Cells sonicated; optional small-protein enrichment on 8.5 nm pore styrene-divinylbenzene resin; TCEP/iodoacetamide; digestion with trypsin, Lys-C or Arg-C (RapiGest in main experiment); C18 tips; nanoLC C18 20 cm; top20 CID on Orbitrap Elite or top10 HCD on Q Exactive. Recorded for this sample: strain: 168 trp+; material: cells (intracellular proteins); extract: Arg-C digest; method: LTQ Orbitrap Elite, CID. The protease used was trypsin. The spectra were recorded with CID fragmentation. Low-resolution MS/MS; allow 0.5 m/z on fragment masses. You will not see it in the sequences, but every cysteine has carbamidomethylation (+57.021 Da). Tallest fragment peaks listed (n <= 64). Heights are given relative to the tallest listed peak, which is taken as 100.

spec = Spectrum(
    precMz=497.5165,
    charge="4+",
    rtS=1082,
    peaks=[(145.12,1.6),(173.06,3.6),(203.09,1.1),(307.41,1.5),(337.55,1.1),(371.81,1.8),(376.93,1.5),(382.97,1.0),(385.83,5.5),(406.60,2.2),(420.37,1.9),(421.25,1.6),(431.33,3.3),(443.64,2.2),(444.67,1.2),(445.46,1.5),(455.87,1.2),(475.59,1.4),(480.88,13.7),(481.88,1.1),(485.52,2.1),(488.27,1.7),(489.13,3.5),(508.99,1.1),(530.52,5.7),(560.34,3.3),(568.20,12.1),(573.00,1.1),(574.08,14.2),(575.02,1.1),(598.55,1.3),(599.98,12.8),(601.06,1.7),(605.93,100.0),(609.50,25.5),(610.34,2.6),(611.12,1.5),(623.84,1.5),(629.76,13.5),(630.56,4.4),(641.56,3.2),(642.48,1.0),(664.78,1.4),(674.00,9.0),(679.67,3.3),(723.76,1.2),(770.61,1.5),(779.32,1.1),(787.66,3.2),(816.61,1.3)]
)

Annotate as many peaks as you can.
480.88 [y9^2+], 530.52 [y10^2+ +V], 574.08 [y11^2+ +S], 609.50 [y12^2+ +A], 406.60 [y12^3+], 674.00 [y13^2+ +E], 787.66 [y15^2+ +QV], 568.20 [y16^3+ +K], 605.93 [y17^3+ +I], 629.76 [y18^3+ +A], 173.06 [b2 +TA], 641.56 [b6], 385.83 [b7^2+ +E], 642.48 [b6 iso1]

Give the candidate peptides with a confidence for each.
TAIKQVEASVANNEADKAK
Probability correct: 99%

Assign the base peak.
The peak at m/z 605.93 comes from y17^3+, that is, the last 17 residues (IKQVEASVANNEADKAK), charge 3+.